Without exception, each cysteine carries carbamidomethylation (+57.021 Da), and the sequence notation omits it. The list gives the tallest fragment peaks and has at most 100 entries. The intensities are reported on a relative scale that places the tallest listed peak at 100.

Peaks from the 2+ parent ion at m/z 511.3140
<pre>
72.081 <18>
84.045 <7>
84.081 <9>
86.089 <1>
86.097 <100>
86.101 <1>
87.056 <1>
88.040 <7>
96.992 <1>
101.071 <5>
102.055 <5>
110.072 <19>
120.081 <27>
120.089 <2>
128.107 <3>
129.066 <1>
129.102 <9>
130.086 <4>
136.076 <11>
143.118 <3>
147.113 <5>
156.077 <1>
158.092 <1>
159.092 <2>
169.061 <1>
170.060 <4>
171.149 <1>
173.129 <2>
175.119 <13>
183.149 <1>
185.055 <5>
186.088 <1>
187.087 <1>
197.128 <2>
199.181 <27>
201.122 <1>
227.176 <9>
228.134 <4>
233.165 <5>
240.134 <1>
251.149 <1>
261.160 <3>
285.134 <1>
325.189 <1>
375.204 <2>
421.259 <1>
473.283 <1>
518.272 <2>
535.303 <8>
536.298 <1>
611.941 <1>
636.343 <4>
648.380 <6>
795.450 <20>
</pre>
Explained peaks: {"72.081": "imm(V)", "86.097": "imm(L/I)", "87.056": "imm(N)", "120.081": "imm(F)", "158.092": "y(1)-NH3", "175.119": "y(1)", "199.181": "a(2)", "227.176": "b(2)", "228.134": "internal LN", "233.165": "internal IF-CO", "261.160": "internal IF", "375.204": "internal FLN", "421.259": "y(3)", "518.272": "y(4)-NH3", "535.303": "y(4)", "648.380": "y(5)", "795.450": "y(6)"}
ID: LIFLNFVR - 0.99
Monoisotopic mass: 1020.6120 Da
Precursor error: +1.4 ppm
Explained intensity: 66%
Backbone bonds with an ion: 5 of 7
Species: Homo sapiens
Precursor neutral mass: 1020.613 Da

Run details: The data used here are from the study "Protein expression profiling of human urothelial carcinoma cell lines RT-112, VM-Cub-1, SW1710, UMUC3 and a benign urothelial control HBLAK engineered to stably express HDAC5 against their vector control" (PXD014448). The sample is from Homo sapiens. Conditions of this sample: strain: UM-UC-3; material: cultured cells; genotype: empty vector control; health: urothelial carcinoma; medium: DMEM GlutaMAX with 10% fetal calf serum. Peptides were generated by digestion with trypsin. Run on Q Exactive, fragmented with HCD.